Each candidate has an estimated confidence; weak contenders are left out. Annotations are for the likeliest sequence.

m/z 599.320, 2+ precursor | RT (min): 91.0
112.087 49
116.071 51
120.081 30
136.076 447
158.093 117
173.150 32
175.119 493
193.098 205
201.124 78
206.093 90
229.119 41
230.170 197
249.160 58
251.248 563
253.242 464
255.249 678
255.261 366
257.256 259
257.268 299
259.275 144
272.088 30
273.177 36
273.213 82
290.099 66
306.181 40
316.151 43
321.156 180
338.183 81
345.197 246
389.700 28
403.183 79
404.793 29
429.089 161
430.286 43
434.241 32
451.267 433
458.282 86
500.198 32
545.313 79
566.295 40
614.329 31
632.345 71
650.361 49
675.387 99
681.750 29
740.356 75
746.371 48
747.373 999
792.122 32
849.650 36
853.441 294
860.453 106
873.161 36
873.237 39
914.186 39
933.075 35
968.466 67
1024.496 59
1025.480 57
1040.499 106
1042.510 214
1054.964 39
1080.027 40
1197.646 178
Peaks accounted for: [(747.37, "b5"), (175.12, "y1"), (136.08, "imm Y"), (451.27, "y3"), (853.44, "y7"), (345.20, "b1"), (230.17, "cleaved tag"), (321.16, "y2-NH3"), (158.09, "y1-NH3"), (860.45, "b6"), (458.28, "b2"), (338.18, "y2"), (545.31, "b3"), (403.18, "LSSD internal"), (201.12, "LS internal"), (740.36, "y6"), (632.35, "b4"), (290.10, "SSD internal"), (112.09, "imm R-NH3"), (316.15, "SDI internal"), (430.29, "a2"), (229.12, "DI internal"), (566.30, "y4"), (434.24, "y3-NH3"), (614.33, "b4-H2O"), (272.09, "SSD-H2O internal")]
Proposed sequence: (tmt)-DLSSDIYR 99%
PTMs: a TMT 6/10/11-plex tag on the N-terminus
Backbone bonds with an ion: 7 of 7
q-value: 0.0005
Stretches of unproven order: none

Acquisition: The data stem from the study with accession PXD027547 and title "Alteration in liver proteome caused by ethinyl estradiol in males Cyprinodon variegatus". Source species: Cyprinodon variegatus. Sample details: run type: fraction series; material: liver; sex: male; TMT mix: 5 ethinyl estradiol 100 ng/L pools and 5 solvent control (DMSO) pools; time: 7 days exposure. For digestion, trypsin was used. Mass spectrometer: LTQ Orbitrap Elite.